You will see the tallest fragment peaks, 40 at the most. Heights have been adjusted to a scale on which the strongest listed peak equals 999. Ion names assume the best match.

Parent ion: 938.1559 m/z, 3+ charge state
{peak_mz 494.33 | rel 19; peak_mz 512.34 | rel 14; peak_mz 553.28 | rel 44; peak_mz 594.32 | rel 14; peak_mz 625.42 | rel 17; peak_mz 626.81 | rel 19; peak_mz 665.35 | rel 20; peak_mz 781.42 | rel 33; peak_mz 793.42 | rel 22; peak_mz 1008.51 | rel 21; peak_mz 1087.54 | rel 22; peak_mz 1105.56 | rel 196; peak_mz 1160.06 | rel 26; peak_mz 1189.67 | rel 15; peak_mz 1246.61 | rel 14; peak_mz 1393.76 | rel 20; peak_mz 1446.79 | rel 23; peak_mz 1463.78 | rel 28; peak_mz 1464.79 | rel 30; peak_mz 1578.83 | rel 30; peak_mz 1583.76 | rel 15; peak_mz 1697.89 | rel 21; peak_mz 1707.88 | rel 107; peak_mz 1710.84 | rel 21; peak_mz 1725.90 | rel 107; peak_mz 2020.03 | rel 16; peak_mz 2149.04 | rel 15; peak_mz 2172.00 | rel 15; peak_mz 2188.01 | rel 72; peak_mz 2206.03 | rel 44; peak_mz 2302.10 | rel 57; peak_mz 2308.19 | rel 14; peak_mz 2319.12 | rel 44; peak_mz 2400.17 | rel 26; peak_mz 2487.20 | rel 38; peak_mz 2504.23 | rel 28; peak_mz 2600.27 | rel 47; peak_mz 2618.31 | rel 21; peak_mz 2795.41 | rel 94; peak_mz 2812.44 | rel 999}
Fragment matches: no ion series assigned
Likeliest peptide: no peptide assigned
Precursor neutral mass: 2811.446 Da

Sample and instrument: Proteins were cut into peptides with trypsin. The spectra come from timsTOF Pro, and fragmentation was by CID.